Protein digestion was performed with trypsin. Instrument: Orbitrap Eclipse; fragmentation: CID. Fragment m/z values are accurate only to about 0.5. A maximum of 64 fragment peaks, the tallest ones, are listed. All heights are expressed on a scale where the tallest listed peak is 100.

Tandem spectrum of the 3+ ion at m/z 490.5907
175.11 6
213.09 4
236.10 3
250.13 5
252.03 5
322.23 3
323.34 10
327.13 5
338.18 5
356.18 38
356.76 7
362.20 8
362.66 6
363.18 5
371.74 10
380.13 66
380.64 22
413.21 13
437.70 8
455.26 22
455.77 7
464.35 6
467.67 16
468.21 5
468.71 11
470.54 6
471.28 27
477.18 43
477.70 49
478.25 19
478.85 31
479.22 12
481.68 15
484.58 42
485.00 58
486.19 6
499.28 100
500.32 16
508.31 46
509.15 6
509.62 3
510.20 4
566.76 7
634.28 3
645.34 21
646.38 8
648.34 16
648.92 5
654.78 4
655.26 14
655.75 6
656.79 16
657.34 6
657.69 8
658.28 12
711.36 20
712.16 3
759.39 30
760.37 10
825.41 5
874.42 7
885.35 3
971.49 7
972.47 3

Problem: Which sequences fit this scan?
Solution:
1. [+304.2071]-GHPDNHGLYR (confidence 99%)

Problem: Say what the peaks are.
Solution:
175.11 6 y1
213.09 4 ?
236.10 3 ?
250.13 5 b2^2
252.03 5 ?
322.23 3 ?
323.34 10 y5^2
327.13 5 ?
338.18 5 y2
356.18 38 b4^2
356.76 7 ?
362.20 8 b1
362.66 6 ?
363.18 5 ?
371.74 10 ?
380.13 66 y6^2
380.64 22 ?
413.21 13 b5^2
437.70 8 y7^2
455.26 22 ?
455.77 7 ?
464.35 6 ?
467.67 16 ?
468.21 5 ?
468.71 11 ?
470.54 6 ?
471.28 27 a2
477.18 43 ?
477.70 49 ?
478.25 19 ?
478.85 31 ?
479.22 12 ?
481.68 15 b6^2
484.58 42 precursor-H2O^3
485.00 58 ?
486.19 6 ?
499.28 100 b2
500.32 16 b2+i
508.31 46 y4
509.15 6 y4+i
509.62 3 ?
510.20 4 ?
566.76 7 b8^2
634.28 3 ?
645.34 21 y5
646.38 8 y5+i
648.34 16 b9^2
648.92 5 ?
654.78 4 ?
655.26 14 ?
655.75 6 ?
656.79 16 ?
657.34 6 ?
657.69 8 ?
658.28 12 ?
711.36 20 b4
712.16 3 ?
759.39 30 y6
760.37 10 y6+i
825.41 5 b5
874.42 7 y7
885.35 3 ?
971.49 7 y8
972.47 3 y8+i

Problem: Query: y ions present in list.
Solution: y1, y2, y4, y5, y6, y7 and y8.

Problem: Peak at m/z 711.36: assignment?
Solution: Ion: b4. m/z: 711.36. Corresponds to the first 4 residues (GHPD), charge 1+.

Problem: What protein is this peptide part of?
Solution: Alpha-glucosidase/glycosyl hydrolase (KY5_0699, A0A291Q2K4), residues 246 to 255.

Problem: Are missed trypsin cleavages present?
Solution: No missed sites.